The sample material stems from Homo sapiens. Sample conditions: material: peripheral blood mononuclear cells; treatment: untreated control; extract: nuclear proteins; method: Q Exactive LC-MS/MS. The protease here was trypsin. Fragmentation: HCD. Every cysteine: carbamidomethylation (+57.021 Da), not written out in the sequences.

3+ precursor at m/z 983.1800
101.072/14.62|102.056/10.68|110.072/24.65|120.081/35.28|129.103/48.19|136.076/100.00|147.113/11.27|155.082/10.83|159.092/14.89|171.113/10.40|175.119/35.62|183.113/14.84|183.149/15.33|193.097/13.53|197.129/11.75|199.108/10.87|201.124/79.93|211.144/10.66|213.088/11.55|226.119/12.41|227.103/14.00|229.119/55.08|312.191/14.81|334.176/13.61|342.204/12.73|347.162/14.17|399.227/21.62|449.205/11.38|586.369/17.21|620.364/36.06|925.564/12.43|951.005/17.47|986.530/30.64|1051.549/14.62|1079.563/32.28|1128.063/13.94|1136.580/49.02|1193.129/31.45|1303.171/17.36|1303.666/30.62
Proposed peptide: DLLGYLNGEASTSASIDRSAPLEIGLQR via the M+1 peak
Certainty: 90%
Modified residues: none; Monoisotopic mass: 2945.5094 Da; Matched intensity: 69%; Backbone bonds with an ion: 11 of 27; Protein: Parafibromin (CDC73, Q6P1J9); Measured neutral mass: 2946.518 Da (M+1 peak); Order not fixed by the main ion series: D1-L2, G8-E9, S11-D17, R18-E23, I24-Q27
Annotation:
mz,ion
101.07,imm(Q)
102.06,imm(E)
136.08,imm(Y)
171.11,internal LG
175.12,y(1)
183.15,internal PL-CO
201.12,a(2)
211.14,internal PL
229.12,b(2)
334.18,internal LGY
342.20,b(3)
399.23,b(4)
586.37,y(5)
620.36,y(11)++
951.01,y(18)++
986.53,y(19)++
1079.56,y(21)++
1128.06,y(22)-NH3++
1136.58,y(22)++
1193.13,y(23)++
1303.17,y(25)++
1303.67,y(25)++ isotope